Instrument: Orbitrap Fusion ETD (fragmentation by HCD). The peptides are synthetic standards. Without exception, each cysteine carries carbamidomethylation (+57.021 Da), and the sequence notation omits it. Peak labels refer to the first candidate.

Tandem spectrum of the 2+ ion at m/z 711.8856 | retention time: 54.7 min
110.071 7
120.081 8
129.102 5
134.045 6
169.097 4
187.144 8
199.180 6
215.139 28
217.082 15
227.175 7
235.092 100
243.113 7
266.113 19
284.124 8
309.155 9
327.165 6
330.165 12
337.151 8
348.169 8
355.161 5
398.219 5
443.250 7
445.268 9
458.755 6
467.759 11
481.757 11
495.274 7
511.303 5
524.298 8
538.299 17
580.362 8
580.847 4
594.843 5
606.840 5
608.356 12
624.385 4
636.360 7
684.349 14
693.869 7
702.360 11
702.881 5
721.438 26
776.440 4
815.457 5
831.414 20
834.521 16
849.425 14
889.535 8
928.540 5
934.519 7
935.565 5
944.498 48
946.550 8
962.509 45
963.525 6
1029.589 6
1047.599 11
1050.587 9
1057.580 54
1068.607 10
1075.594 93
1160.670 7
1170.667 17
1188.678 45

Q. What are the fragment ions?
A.
235.092  y2
1075.594  b10
1057.580  b10-H2O
944.498  b9-H2O
962.509  b9
1188.678  b11
215.139  LT internal
721.438  PLHFLL internal
831.414  b8-H2O
266.113  b3-H2O
538.299  b10²⁺
1170.667  b11-H2O
217.082  y2-H2O
684.349  b7-H2O
849.425  b8
608.356  PLHFL internal
330.165  y3-H2O
481.757  b9²⁺
702.360  b7
1047.599  a10
1068.607  y9
120.081  immonium F
187.144  LT-CO internal
337.151  b4-H2O
284.124  b3
227.175  LL internal
443.250  y4-H2O
495.274  PLHF internal
636.360  b12-H2O²⁺
110.071  immonium H
1160.670  a11
934.519  a9
199.180  LL-CO internal
327.165  a4
134.045  y1
963.525  b9 M+1
398.219  LHF internal
511.303  LHFL internal
594.843  b11²⁺
702.881  precursor-H2O²⁺
355.161  b4
169.097  PA internal

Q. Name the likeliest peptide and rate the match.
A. EGPAPLHFLLLTD - 99%

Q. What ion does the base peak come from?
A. The peak at m/z 235.092 belongs to y2, i.e. the last 2 residues (TD), charge 1+.

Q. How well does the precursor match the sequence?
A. m/z (calc) = 711.8850; error = +0.8 ppm.

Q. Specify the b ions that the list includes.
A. b3, b4, b7, b8, b9, b10 and b11.

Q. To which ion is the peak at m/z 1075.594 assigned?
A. What appears at m/z 1075.594 is b10, namely the first 10 residues (EGPAPLHFLL), charge 1+.